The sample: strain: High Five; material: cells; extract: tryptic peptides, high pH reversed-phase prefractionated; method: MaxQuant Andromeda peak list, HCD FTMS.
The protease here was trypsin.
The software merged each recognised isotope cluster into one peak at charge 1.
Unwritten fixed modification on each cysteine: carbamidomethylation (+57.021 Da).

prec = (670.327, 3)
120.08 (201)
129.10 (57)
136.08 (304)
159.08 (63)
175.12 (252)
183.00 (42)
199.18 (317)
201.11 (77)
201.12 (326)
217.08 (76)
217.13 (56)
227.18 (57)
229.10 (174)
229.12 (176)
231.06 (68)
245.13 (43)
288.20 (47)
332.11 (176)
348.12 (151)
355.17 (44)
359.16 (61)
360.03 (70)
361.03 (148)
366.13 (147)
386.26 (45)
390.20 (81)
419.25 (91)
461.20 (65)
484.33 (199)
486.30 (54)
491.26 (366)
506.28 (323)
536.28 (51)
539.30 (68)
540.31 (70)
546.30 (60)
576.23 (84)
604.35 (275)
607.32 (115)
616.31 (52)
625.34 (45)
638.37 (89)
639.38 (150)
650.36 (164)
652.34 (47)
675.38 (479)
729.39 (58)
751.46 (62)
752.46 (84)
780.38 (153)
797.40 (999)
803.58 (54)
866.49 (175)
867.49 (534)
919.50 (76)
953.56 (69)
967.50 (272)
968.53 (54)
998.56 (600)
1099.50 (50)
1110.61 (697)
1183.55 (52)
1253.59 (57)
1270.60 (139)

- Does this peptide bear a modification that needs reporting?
  None to report.

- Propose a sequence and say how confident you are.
  LIDSYFSDTGLQYSMIR
Chance of being right: 99%

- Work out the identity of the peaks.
  175.12 → y1+
288.20 → y2+
419.25 → y3+
506.28 → y4+
797.40 → y6+
967.50 → y8+
1270.60 → y11+
227.18 → b2+
1099.50 → b10+
245.13 → y4-NH3++
390.20 → y6-H2O++
1253.59 → y11-NH3+
199.18 → a2+
348.12 → int DSY-H2O
366.13 → int DSY
120.08 → immonium F
136.08 → immonium Y

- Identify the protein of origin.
  Glucosylceramidase (LOC113503017, A0A7E5WJU5, Trichoplusia ni), residues 127 to 143.

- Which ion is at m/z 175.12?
  Assignment for m/z 175.12: y1+, i.e. the last residue (R), charge 1+.

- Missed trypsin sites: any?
  No missed sites.

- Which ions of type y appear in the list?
  y1, y2, y3, y4, y6, y8 and y11.